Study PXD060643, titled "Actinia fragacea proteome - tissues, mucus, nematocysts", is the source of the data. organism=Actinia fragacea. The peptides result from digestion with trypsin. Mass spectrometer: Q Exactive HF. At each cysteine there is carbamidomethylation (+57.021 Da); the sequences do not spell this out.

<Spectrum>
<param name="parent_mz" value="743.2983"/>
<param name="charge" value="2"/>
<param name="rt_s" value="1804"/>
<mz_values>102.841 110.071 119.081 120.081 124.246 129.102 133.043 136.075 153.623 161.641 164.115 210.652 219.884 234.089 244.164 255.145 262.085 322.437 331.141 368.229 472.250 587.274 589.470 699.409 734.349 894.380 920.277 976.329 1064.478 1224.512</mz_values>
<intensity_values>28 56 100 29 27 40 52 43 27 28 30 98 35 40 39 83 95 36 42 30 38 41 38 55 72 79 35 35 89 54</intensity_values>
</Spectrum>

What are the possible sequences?
TCCGLCFDNNPK
Confidence in the match: very high, 99%

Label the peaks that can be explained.
imm(F) = 120.081 | y1-H2O = 129.102 | imm(C(cam)) = 133.043 | a2 = 234.089 | y2 = 244.164 | b2 = 262.085 | int. CGL = 331.141 | y4 = 472.250 | y5 = 587.274 | y6 = 734.349 | y7 = 894.380 | y9 = 1064.478 | y10 = 1224.512

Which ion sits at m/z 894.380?
The peak at m/z 894.380 is y7: the last 7 residues (CFDNNPK), charge 1+.

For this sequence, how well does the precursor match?
The m/z should be 743.2996 in theory, so the error is -1.8 ppm.